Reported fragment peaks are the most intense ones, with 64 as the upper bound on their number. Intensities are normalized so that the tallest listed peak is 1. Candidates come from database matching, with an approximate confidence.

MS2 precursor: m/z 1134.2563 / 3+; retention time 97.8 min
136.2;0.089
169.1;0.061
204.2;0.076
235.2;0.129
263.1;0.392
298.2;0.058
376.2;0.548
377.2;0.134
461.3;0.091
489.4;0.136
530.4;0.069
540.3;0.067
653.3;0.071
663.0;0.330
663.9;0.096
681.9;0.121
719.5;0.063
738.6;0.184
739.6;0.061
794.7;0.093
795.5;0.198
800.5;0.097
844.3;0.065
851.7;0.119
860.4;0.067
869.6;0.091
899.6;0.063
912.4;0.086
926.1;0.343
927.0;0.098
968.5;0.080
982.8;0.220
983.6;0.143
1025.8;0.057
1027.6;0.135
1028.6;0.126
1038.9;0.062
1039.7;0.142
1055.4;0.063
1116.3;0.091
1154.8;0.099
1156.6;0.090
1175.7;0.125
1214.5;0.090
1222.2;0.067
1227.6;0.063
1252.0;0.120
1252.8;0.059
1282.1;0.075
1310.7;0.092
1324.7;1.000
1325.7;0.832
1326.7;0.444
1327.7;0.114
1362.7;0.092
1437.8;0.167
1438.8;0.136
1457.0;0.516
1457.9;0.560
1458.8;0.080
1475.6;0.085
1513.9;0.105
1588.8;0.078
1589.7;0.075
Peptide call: VYLLPD(-18.01)GREEGVGGSGGGPALLPAEGAVFLTTYR
Assignment confidence: about even
Runners-up: VYLLPDGRE(-18.01)EGVGGSGGGPALLPAEGAVFLTTYR, less likely; VYLLPDGREE(-18.01)GVGGSGGGPALLPAEGAVFLTTYR, less likely
Positional isomers that this scan does not fully resolve.
Organism: Mus musculus
Fragment matches (top candidate): 540.3 -> y(4), 653.3 -> y(5), 800.5 -> y(6), 899.6 -> y(7), 1027.6 -> y(9), 1156.6 -> y(10), 1227.6 -> y(11), 1324.7 -> y(12), 663.0 -> y(12)^2, 1437.8 -> y(13), 719.5 -> y(13)^2, 1457.0 -> y(30)^2, 263.1 -> b(2), 376.2 -> b(3), 489.4 -> b(4), 1310.7 -> b(12), 926.1 -> b(20)^2, 982.8 -> b(21)^2, 1038.9 -> b(22)^2, 1252.0 -> b(27)^2, 235.2 -> a(2), 461.3 -> a(4), 136.2 -> Imm-Y, 377.2 -> b(3)+i, 1325.7 -> y(12)+i, 1438.8 -> y(13)+i

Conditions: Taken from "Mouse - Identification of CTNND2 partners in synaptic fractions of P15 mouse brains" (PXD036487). The sample is from Mus musculus. Conditions of this sample: strain: Swiss; material: brain synaptic membrane fraction; time: postnatal day 15. enzyme=trypsin. MS2 spectra: HCD, acquired on Orbitrap Fusion. MS2 resolution: low (0.5 m/z tolerance).